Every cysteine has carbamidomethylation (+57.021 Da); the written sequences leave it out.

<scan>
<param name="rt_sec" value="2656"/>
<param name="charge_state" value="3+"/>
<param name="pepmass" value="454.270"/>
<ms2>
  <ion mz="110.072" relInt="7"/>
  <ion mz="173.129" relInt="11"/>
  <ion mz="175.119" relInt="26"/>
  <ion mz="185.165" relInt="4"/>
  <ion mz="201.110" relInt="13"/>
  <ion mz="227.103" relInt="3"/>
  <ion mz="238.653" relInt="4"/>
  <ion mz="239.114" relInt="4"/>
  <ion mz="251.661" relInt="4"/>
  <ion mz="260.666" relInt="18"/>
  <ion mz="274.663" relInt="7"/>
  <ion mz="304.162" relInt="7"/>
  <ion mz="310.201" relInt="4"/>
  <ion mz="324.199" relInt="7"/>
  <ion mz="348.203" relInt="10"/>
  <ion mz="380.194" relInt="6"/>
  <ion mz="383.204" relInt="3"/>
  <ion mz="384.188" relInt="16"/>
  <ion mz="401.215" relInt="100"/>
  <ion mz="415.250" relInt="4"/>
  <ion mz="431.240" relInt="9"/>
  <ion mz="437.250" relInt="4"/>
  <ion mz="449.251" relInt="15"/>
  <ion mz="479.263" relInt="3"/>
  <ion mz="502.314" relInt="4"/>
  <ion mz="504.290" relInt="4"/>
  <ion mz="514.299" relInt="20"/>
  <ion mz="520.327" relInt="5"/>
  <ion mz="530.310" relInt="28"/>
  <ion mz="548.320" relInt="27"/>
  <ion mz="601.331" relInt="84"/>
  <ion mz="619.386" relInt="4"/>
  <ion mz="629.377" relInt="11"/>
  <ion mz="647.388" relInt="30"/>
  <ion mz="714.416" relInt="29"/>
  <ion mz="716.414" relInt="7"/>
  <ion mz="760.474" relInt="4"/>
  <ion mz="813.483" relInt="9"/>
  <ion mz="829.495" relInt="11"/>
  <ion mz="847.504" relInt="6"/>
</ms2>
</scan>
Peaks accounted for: 175.119 = y(1), 304.162 = y(2), 401.215 = y(3), 201.110 = y(3)^2, 514.299 = y(4), 601.331 = y(5), 714.416 = y(6), 813.483 = y(7), 348.203 = b(3), 449.251 = b(4), 548.320 = b(5), 274.663 = b(5)^2, 647.388 = b(6), 324.199 = b(6)^2, 760.474 = b(7), 847.504 = b(8), 383.204 = y(3)-18, 384.188 = y(3)-17, 431.240 = b(4)-18, 530.310 = b(5)-18, 629.377 = b(6)-18, 829.495 = b(8)-18, 415.250 = b(8)-18^2, 520.327 = a(5), 227.103 = int. PE, 239.114 = int. HT, 437.250 = int. HTVV, 110.072 = immonium H
Best hit: PLHTVVLSLPER [99%]
Elemental formula: C62H105N17O17
Calculated monoisotopic mass: 1359.7874 Da
Taxon: Homo sapiens
Measured neutral mass: 1359.788 Da
Order not shown by the fragments: P1-H3

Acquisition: Material from Homo sapiens was analysed. enzyme=trypsin. Which fragmentation method? HCD.